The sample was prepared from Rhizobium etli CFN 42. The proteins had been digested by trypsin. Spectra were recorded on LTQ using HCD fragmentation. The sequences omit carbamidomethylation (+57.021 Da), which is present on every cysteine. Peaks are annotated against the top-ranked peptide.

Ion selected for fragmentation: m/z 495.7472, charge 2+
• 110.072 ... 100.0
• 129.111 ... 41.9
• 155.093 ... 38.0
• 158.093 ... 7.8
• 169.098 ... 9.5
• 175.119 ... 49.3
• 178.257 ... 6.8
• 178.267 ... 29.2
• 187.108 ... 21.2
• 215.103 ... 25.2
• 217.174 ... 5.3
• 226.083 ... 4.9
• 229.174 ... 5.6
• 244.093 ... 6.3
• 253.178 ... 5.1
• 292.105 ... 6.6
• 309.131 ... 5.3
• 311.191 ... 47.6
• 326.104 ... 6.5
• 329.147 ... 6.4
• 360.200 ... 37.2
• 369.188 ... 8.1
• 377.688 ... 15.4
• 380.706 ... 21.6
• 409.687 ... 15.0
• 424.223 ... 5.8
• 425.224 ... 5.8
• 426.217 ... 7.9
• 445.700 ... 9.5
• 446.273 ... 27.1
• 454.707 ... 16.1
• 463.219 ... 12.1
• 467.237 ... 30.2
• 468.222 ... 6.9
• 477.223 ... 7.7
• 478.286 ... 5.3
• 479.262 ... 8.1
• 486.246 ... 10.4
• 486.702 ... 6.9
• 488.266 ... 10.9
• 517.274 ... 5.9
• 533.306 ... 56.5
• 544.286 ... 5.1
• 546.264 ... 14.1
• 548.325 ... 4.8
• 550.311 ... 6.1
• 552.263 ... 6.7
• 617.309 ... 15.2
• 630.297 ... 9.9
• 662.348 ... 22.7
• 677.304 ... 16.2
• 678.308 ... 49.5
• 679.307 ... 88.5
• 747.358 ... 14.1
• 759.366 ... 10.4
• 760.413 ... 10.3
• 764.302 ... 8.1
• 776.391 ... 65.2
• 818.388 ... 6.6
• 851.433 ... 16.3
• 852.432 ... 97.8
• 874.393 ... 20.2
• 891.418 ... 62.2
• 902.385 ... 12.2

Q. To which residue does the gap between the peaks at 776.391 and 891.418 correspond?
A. The separation is 115.027, consistent with aspartate (D) at residue mass 115.027.

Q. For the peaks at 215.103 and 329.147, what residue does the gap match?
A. Observed difference: 114.044. Matching residue: asparagine (N). Residue mass: 114.043.

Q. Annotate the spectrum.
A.
175.119 y1+ +R
446.273 y4+ +GTI
533.306 y5+ +S
662.348 y6+ +E
776.391 y7+ +N
891.418 y8+ +D
215.103 b2+ +VD
329.147 b3+ +N
158.093 y1-NH3+
759.366 y7-NH3+
874.393 y8-NH3+
187.108 a2+

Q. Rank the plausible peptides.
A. VDNESGTIR 0.99

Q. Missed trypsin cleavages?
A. Count: 0.

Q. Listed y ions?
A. y1, y4, y5, y6, y7 and y8.

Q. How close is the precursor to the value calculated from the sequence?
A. +2.1 ppm, based on a calculated m/z of 495.7462.